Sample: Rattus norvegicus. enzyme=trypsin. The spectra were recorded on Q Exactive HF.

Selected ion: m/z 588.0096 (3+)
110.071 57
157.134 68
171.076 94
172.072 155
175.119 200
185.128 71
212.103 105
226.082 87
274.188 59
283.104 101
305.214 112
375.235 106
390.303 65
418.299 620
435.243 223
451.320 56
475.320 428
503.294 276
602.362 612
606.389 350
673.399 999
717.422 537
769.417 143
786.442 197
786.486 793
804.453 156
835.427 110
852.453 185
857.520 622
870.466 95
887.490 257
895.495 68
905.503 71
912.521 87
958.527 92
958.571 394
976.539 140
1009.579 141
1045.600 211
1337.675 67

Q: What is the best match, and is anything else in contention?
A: [TMTpro]-LGNQSTALAVQTVR, confident, 99%

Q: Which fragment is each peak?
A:
ion	m/z
y6	673.399
y7	786.486
y8	857.520
b1	418.299
y5	602.362
b4	717.422
b2	475.320
y9	958.571
y4	503.294
b6-H2O	887.490
y10	1045.600
y1	175.119
b5-H2O	786.442
b5	804.453
GN internal	172.072
b7	976.539
cleaved tag	305.214
y3	375.235
b7-H2O	958.527
b6	905.503
AL internal	185.128
AL-CO internal	157.134
a1	390.303
y2	274.188

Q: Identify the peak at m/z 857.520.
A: Ion: y8. m/z: 857.520. Corresponds to the last 8 residues (ALAVQTVR), charge 1+.